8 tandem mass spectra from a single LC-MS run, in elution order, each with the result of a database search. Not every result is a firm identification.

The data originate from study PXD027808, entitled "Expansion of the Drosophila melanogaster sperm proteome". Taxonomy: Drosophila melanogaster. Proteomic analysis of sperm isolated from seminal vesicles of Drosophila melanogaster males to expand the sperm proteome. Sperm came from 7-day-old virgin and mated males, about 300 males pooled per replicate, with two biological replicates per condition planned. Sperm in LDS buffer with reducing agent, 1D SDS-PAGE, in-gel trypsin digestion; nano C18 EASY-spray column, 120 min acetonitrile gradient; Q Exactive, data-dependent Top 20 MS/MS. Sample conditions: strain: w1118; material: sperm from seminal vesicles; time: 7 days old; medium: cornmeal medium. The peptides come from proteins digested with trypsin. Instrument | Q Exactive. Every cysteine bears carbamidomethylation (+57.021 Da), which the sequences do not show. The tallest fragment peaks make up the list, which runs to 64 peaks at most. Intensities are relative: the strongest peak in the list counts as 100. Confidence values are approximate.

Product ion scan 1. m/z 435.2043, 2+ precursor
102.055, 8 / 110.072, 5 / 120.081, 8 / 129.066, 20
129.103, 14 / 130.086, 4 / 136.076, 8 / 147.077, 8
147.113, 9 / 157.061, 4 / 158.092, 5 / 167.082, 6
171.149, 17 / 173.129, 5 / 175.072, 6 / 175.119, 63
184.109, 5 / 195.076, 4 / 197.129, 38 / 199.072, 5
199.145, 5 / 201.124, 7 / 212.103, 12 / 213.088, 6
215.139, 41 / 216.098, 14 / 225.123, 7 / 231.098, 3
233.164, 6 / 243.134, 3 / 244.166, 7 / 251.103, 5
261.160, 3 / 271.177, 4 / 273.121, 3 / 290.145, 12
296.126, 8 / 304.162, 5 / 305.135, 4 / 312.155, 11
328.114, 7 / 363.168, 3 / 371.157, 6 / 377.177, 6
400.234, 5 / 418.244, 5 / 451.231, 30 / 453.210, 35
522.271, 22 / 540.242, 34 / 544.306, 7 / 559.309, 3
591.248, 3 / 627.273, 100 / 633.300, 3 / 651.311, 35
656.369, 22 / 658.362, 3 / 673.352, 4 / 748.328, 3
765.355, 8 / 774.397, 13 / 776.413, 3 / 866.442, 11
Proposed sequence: EISSYDR 99%
Ions assigned:
102.055, 8 [a1] / 110.072, 5 [?] / 120.081, 8 [?] / 129.066, 20 [?]
129.103, 14 [?] / 130.086, 4 [?] / 136.076, 8 [imm. Y] / 147.077, 8 [int SS-CO]
147.113, 9 [?] / 157.061, 4 [int SS-H2O] / 158.092, 5 [y1-NH3] / 167.082, 6 [?]
171.149, 17 [?] / 173.129, 5 [int IS-CO] / 175.072, 6 [int SS] / 175.119, 63 [y1]
184.109, 5 [?] / 195.076, 4 [?] / 197.129, 38 [?] / 199.072, 5 [?]
199.145, 5 [?] / 201.124, 7 [int IS] / 212.103, 12 [?] / 213.088, 6 [?]
215.139, 41 [a2] / 216.098, 14 [?] / 225.123, 7 [b2-H2O] / 231.098, 3 [?]
233.164, 6 [?] / 243.134, 3 [b2] / 244.166, 7 [?] / 251.103, 5 [int SY]
261.160, 3 [?] / 271.177, 4 [?] / 273.121, 3 [y2-NH3] / 290.145, 12 [y2]
296.126, 8 [?] / 304.162, 5 [?] / 305.135, 4 [y5-H2O 2+] / 312.155, 11 [b3-H2O]
328.114, 7 [?] / 363.168, 3 [?] / 371.157, 6 [?] / 377.177, 6 [?]
400.234, 5 [?] / 418.244, 5 [?] / 451.231, 30 [?] / 453.210, 35 [y3]
522.271, 22 [?] / 540.242, 34 [y4] / 544.306, 7 [?] / 559.309, 3 [?]
591.248, 3 [?] / 627.273, 100 [y5] / 633.300, 3 [?] / 651.311, 35 [?]
656.369, 22 [?] / 658.362, 3 [?] / 673.352, 4 [?] / 748.328, 3 [?]
765.355, 8 [?] / 774.397, 13 [?] / 776.413, 3 [?] / 866.442, 11 [?]

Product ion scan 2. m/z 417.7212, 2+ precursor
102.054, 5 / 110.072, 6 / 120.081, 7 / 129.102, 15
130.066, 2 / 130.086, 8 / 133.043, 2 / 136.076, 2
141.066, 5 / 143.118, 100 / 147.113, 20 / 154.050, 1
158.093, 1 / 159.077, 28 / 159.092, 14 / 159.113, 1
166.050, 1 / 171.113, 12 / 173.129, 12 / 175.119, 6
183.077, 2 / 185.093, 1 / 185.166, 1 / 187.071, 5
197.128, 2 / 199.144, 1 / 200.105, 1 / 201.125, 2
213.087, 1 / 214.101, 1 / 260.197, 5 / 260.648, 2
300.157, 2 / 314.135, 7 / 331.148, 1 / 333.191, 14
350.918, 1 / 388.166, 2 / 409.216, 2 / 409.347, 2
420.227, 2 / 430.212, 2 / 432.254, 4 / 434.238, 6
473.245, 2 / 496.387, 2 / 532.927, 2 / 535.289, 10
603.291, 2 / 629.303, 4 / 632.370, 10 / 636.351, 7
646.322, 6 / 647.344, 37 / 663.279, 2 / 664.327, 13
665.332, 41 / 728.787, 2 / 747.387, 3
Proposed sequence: GIETTWK 99%
Ions assigned:
102.054, 5 [imm. E] / 110.072, 6 [?] / 120.081, 7 [?] / 129.102, 15 [y1-H2O]
130.066, 2 [?] / 130.086, 8 [y1-NH3] / 133.043, 2 [?] / 136.076, 2 [?]
141.066, 5 [?] / 143.118, 100 [a2] / 147.113, 20 [y1] / 154.050, 1 [?]
158.093, 1 [?] / 159.077, 28 [?] / 159.092, 14 [imm. W] / 159.113, 1 [?]
166.050, 1 [?] / 171.113, 12 [b2] / 173.129, 12 [?] / 175.119, 6 [?]
183.077, 2 [?] / 185.093, 1 [?] / 185.166, 1 [?] / 187.071, 5 [?]
197.128, 2 [?] / 199.144, 1 [?] / 200.105, 1 [?] / 201.125, 2 [?]
213.087, 1 [?] / 214.101, 1 [?] / 260.197, 5 [?] / 260.648, 2 [?]
300.157, 2 [b3] / 314.135, 7 [?] / 331.148, 1 [?] / 333.191, 14 [y2]
350.918, 1 [?] / 388.166, 2 [?] / 409.216, 2 [precursor-NH3 2+] / 409.347, 2 [?]
420.227, 2 [?] / 430.212, 2 [?] / 432.254, 4 [?] / 434.238, 6 [y3]
473.245, 2 [?] / 496.387, 2 [?] / 532.927, 2 [?] / 535.289, 10 [y4]
603.291, 2 [?] / 629.303, 4 [?] / 632.370, 10 [?] / 636.351, 7 [?]
646.322, 6 [y5-H2O] / 647.344, 37 [?] / 663.279, 2 [?] / 664.327, 13 [y5]
665.332, 41 [?] / 728.787, 2 [?] / 747.387, 3 [?]

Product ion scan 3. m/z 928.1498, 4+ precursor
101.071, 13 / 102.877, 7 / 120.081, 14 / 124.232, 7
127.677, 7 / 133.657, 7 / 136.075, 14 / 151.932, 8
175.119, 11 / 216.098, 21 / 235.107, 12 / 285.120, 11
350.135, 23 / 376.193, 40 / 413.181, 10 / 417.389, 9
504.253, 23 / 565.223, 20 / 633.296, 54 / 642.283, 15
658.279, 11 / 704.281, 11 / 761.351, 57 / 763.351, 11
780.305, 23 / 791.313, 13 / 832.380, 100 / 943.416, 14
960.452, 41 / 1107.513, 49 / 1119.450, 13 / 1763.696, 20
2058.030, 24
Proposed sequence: YADSQSQSQTQSQSASQSESNASSQFQAQEQSNR 90%
Ions assigned:
101.071, 13 [imm. Q] / 102.877, 7 [?] / 120.081, 14 [imm. F] / 124.232, 7 [?]
127.677, 7 [?] / 133.657, 7 [?] / 136.075, 14 [imm. Y] / 151.932, 8 [?]
175.119, 11 [y1] / 216.098, 21 [int SQ] / 235.107, 12 [b2] / 285.120, 11 [?]
350.135, 23 [b3] / 376.193, 40 [y3] / 413.181, 10 [?] / 417.389, 9 [?]
504.253, 23 [y4] / 565.223, 20 [b5] / 633.296, 54 [y5] / 642.283, 15 [?]
658.279, 11 [?] / 704.281, 11 [?] / 761.351, 57 [y6] / 763.351, 11 [?]
780.305, 23 [b7] / 791.313, 13 [?] / 832.380, 100 [y7] / 943.416, 14 [y8-NH3]
960.452, 41 [y8] / 1107.513, 49 [y9] / 1119.450, 13 [?] / 1763.696, 20 [?]
2058.030, 24 [?]

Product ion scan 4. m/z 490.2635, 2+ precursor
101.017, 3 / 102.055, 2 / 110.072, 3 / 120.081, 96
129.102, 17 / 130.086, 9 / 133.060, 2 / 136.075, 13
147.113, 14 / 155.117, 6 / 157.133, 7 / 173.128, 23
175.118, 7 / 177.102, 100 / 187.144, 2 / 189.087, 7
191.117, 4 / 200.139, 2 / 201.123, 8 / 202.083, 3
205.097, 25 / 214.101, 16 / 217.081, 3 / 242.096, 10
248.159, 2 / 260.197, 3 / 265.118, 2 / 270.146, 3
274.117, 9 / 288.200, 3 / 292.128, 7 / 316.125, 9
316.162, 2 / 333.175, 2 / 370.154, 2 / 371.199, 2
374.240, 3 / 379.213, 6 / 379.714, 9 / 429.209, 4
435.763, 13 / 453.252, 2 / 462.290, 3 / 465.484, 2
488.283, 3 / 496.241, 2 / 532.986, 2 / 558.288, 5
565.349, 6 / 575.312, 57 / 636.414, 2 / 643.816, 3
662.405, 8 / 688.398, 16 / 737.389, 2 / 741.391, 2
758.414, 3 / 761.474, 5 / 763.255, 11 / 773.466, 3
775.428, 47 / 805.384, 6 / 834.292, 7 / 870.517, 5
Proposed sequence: GFSISNNLK 99%
Ions assigned:
101.017, 3 [?] / 102.055, 2 [?] / 110.072, 3 [?] / 120.081, 96 [imm. F]
129.102, 17 [y1-H2O] / 130.086, 9 [y1-NH3] / 133.060, 2 [?] / 136.075, 13 [?]
147.113, 14 [y1] / 155.117, 6 [?] / 157.133, 7 [?] / 173.128, 23 [int SI-CO]
175.118, 7 [?] / 177.102, 100 [a2] / 187.144, 2 [?] / 189.087, 7 [?]
191.117, 4 [?] / 200.139, 2 [?] / 201.123, 8 [int SI] / 202.083, 3 [int SN]
205.097, 25 [b2] / 214.101, 16 [?] / 217.081, 3 [?] / 242.096, 10 [?]
248.159, 2 [?] / 260.197, 3 [y2] / 265.118, 2 [?] / 270.146, 3 [?]
274.117, 9 [b3-H2O] / 288.200, 3 [?] / 292.128, 7 [b3] / 316.125, 9 [int SNN]
316.162, 2 [?] / 333.175, 2 [?] / 370.154, 2 [?] / 371.199, 2 [?]
374.240, 3 [y3] / 379.213, 6 [y7-H2O 2+] / 379.714, 9 [?] / 429.209, 4 [int ISNN]
435.763, 13 [?] / 453.252, 2 [?] / 462.290, 3 [?] / 465.484, 2 [?]
488.283, 3 [y4] / 496.241, 2 [?] / 532.986, 2 [?] / 558.288, 5 [y5-NH3]
565.349, 6 [?] / 575.312, 57 [y5] / 636.414, 2 [?] / 643.816, 3 [?]
662.405, 8 [?] / 688.398, 16 [y6] / 737.389, 2 [?] / 741.391, 2 [?]
758.414, 3 [?] / 761.474, 5 [?] / 763.255, 11 [?] / 773.466, 3 [?]
775.428, 47 [y7] / 805.384, 6 [?] / 834.292, 7 [?] / 870.517, 5 [?]

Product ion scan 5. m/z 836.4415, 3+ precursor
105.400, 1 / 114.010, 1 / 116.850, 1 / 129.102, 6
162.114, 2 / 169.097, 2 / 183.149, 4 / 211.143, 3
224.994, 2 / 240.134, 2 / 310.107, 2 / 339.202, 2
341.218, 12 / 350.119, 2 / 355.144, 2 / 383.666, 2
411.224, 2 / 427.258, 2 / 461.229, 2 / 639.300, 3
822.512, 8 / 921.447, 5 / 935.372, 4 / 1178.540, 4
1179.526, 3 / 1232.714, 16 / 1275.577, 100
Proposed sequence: GKKPAAVVAPIEAPPCPPCPEPPK 60%
Ions assigned:
105.400, 1 [?] / 114.010, 1 [?] / 116.850, 1 [?] / 129.102, 6 [y1-H2O]
162.114, 2 [?] / 169.097, 2 [b2-NH3] / 183.149, 4 [int PI-CO] / 211.143, 3 [int PI]
224.994, 2 [?] / 240.134, 2 [int PAA] / 310.107, 2 [?] / 339.202, 2 [int PAAV]
341.218, 12 [y3] / 350.119, 2 [?] / 355.144, 2 [int PPC] / 383.666, 2 [?]
411.224, 2 [int APIE] / 427.258, 2 [?] / 461.229, 2 [y8 2+] / 639.300, 3 [?]
822.512, 8 [b9] / 921.447, 5 [y8] / 935.372, 4 [?] / 1178.540, 4 [y10]
1179.526, 3 [?] / 1232.714, 16 [b13] / 1275.577, 100 [y11]

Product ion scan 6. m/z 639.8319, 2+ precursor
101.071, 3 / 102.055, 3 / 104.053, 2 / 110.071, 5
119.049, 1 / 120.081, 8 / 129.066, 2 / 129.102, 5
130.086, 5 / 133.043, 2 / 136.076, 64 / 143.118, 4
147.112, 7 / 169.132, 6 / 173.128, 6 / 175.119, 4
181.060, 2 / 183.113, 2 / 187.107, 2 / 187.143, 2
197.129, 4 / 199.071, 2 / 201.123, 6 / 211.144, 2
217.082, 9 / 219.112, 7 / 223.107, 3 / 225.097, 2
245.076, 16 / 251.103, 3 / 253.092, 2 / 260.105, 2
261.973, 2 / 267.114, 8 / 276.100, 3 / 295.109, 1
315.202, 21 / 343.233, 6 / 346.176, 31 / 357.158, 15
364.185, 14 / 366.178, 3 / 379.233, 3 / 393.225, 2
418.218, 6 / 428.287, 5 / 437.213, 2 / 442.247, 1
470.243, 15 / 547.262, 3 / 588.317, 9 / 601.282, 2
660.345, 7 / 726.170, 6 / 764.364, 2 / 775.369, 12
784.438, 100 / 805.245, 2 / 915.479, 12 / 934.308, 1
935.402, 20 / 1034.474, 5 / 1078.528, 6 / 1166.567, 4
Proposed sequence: LSYMPVCLPAK 99%
Ions assigned:
101.071, 3 [?] / 102.055, 3 [?] / 104.053, 2 [imm. M] / 110.071, 5 [?]
119.049, 1 [?] / 120.081, 8 [?] / 129.066, 2 [?] / 129.102, 5 [y1-H2O]
130.086, 5 [y1-NH3] / 133.043, 2 [imm. C(cam)] / 136.076, 64 [imm. Y] / 143.118, 4 [?]
147.112, 7 [y1] / 169.132, 6 [int PV-CO] / 173.128, 6 [a2] / 175.119, 4 [?]
181.060, 2 [?] / 183.113, 2 [b2-H2O] / 187.107, 2 [?] / 187.143, 2 [?]
197.129, 4 [int PV] / 199.071, 2 [?] / 201.123, 6 [b2] / 211.144, 2 [int LP]
217.082, 9 [?] / 219.112, 7 [?] / 223.107, 3 [int SY-CO] / 225.097, 2 [?]
245.076, 16 [?] / 251.103, 3 [int SY] / 253.092, 2 [?] / 260.105, 2 [int VC]
261.973, 2 [?] / 267.114, 8 [int YM-CO] / 276.100, 3 [?] / 295.109, 1 [int YM]
315.202, 21 [y3] / 343.233, 6 [?] / 346.176, 31 [b3-H2O] / 357.158, 15 [int PVC]
364.185, 14 [b3] / 366.178, 3 [?] / 379.233, 3 [?] / 393.225, 2 [?]
418.218, 6 [?] / 428.287, 5 [y4] / 437.213, 2 [?] / 442.247, 1 [?]
470.243, 15 [int PVCL] / 547.262, 3 [?] / 588.317, 9 [y5] / 601.282, 2 [?]
660.345, 7 [?] / 726.170, 6 [?] / 764.364, 2 [?] / 775.369, 12 [?]
784.438, 100 [y7] / 805.245, 2 [?] / 915.479, 12 [y8] / 934.308, 1 [?]
935.402, 20 [?] / 1034.474, 5 [?] / 1078.528, 6 [?] / 1166.567, 4 [?]

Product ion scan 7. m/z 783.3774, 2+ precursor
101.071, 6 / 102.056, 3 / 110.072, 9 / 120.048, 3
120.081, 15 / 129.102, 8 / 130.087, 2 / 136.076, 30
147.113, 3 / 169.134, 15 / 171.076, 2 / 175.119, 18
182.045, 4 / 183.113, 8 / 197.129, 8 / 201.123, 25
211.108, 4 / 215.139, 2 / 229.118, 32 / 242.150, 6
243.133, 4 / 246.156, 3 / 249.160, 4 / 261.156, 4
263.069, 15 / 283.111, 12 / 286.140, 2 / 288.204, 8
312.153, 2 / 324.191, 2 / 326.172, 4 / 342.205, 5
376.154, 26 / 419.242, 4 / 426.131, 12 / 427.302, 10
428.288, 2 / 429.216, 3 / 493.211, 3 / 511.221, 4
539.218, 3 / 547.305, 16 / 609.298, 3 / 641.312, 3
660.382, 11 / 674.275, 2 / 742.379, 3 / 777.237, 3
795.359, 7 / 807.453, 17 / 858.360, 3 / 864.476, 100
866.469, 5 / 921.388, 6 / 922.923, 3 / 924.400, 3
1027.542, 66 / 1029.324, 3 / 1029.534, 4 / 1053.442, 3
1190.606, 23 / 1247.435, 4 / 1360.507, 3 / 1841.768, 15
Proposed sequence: IDM(ox)YYGFIQMLR 99%
Ions assigned:
101.071, 6 [imm. Q] / 102.056, 3 [?] / 110.072, 9 [?] / 120.048, 3 [?]
120.081, 15 [imm. F] / 129.102, 8 [?] / 130.087, 2 [?] / 136.076, 30 [imm. Y]
147.113, 3 [?] / 169.134, 15 [?] / 171.076, 2 [?] / 175.119, 18 [y1]
182.045, 4 [?] / 183.113, 8 [?] / 197.129, 8 [?] / 201.123, 25 [a2]
211.108, 4 [b2-H2O] / 215.139, 2 [?] / 229.118, 32 [b2] / 242.150, 6 [int IQ]
243.133, 4 [?] / 246.156, 3 [?] / 249.160, 4 [?] / 261.156, 4 [?]
263.069, 15 [int DM(ox)] / 283.111, 12 [?] / 286.140, 2 [?] / 288.204, 8 [y2]
312.153, 2 [b3-CH4SO] / 324.191, 2 [?] / 326.172, 4 [?] / 342.205, 5 [?]
376.154, 26 [b3] / 419.242, 4 [y3] / 426.131, 12 [int DM(ox)Y] / 427.302, 10 [?]
428.288, 2 [?] / 429.216, 3 [?] / 493.211, 3 [?] / 511.221, 4 [a4]
539.218, 3 [b4] / 547.305, 16 [y4] / 609.298, 3 [?] / 641.312, 3 [?]
660.382, 11 [y5] / 674.275, 2 [?] / 742.379, 3 [?] / 777.237, 3 [?]
795.359, 7 [?] / 807.453, 17 [y6] / 858.360, 3 [?] / 864.476, 100 [y7]
866.469, 5 [?] / 921.388, 6 [?] / 922.923, 3 [?] / 924.400, 3 [?]
1027.542, 66 [y8] / 1029.324, 3 [?] / 1029.534, 4 [?] / 1053.442, 3 [?]
1190.606, 23 [y9] / 1247.435, 4 [?] / 1360.507, 3 [?] / 1841.768, 15 [?]

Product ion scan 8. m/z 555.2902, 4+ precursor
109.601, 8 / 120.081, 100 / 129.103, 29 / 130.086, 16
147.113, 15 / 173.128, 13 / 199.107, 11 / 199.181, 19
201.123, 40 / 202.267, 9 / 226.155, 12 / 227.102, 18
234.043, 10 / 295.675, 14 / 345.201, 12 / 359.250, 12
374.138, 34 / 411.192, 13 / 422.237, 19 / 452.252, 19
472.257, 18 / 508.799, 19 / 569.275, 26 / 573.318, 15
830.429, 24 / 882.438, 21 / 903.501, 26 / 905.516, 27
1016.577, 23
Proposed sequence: KPHLNVVDLPEM(ox)FLM(ox)GAFK 90%
Ions assigned:
109.601, 8 [?] / 120.081, 100 [imm. F] / 129.103, 29 [y1-H2O] / 130.086, 16 [y1-NH3]
147.113, 15 [y1] / 173.128, 13 [?] / 199.107, 11 [int PE-CO] / 199.181, 19 [?]
201.123, 40 [?] / 202.267, 9 [?] / 226.155, 12 [b2] / 227.102, 18 [int PE]
234.043, 10 [?] / 295.675, 14 [b5 2+] / 345.201, 12 [b3-H2O] / 359.250, 12 [?]
374.138, 34 [int PEM(ox)] / 411.192, 13 [?] / 422.237, 19 [y4] / 452.252, 19 [b8 2+]
472.257, 18 [?] / 508.799, 19 [b9 2+] / 569.275, 26 [y5] / 573.318, 15 [b5-NH3]
830.429, 24 [?] / 882.438, 21 [?] / 903.501, 26 [b8] / 905.516, 27 [?]
1016.577, 23 [b9]